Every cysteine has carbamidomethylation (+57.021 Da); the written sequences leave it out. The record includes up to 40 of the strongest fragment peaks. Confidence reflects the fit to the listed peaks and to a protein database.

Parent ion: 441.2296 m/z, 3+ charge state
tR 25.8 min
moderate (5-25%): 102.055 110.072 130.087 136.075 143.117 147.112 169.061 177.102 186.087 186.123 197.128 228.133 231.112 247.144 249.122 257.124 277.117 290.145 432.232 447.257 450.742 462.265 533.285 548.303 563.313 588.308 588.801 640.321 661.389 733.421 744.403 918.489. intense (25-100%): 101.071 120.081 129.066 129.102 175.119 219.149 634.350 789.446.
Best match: AGQFEGALTGKDK
ID confidence: secure
Calculated mass: 1320.6674 Da
Precursor mass error: -0.3 ppm
Bond coverage: 8 of 12
Source protein: glutamate dehydrogenase (NADP(+)) (TGGT1_293180, S7VXB8)
Protein's organism: Toxoplasma gondii
Observed mass: 1320.667 Da
Residues whose order the peaks leave open: A1-G2, G6-A7, G10-D12
Annotated peaks:
101.071 → a2
102.055 → imm. E
120.081 → imm. F
129.066 → b2
129.102 → y1-H2O
130.087 → y1-NH3
147.112 → y1
257.124 → b3
447.257 → y4
450.742 → y9-H2O++
533.285 → y10++
548.303 → y5
588.308 → y11-H2O++
588.801 → y11-NH3++
661.389 → y6
789.446 → y8
918.489 → y9
Likely co-fragmented peptide: FVATSSIR (2+, m/z 440.75): y1 175.119, b2 247.144, y4 462.265, y5 563.313, y6 634.350, y7 733.421

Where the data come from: The analysed material came from Toxoplasma gondii GT1. Proteolysis: trypsin. MS/MS acquired on Q Exactive Plus.